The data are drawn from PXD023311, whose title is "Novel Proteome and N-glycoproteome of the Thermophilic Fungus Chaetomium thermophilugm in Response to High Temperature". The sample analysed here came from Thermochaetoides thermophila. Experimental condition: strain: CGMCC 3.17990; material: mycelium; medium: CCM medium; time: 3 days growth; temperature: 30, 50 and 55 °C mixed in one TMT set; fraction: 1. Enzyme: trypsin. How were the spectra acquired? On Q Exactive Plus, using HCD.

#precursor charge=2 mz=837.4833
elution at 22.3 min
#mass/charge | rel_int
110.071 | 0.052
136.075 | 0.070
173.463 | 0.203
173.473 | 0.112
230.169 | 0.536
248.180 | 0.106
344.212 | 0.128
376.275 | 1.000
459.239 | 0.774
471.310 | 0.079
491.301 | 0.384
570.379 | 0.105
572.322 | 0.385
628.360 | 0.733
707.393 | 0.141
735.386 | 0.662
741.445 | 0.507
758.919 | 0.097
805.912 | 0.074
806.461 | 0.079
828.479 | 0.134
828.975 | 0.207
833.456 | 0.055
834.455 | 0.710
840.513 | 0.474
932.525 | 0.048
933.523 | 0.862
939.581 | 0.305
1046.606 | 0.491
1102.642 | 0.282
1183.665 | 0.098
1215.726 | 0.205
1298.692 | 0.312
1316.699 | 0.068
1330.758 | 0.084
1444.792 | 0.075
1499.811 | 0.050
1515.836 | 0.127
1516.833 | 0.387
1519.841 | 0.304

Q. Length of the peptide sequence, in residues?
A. 10 residues.

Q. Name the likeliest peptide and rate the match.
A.
1. (+229.16)-NDLYVVIHDK(+229.16) | 99%

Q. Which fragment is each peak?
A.
- y1, 376.275
- b6, 933.523
- b2, 459.239
- y3, 628.360
- b5, 834.455
- b4, 735.386
- whole tag, 230.169
- y4, 741.445
- b7, 1046.606
- y5, 840.513
- b3, 572.322
- y2, 491.301
- b9, 1298.692
- y6, 939.581
- y7, 1102.642
- precursor-NH3 2+, 828.975
- y8, 1215.726
- a4, 707.393
- precursor-H2O 2+, 828.479
- b1, 344.212
- b8, 1183.665
- y9, 1330.758
- a5, 806.461
- imm(Y), 136.075
- imm(H), 110.071

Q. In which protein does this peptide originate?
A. Putative membrane bound hemoprotein (CTHT_0041440, G0SA93, Chaetomium thermophilum), residues 17 to 26.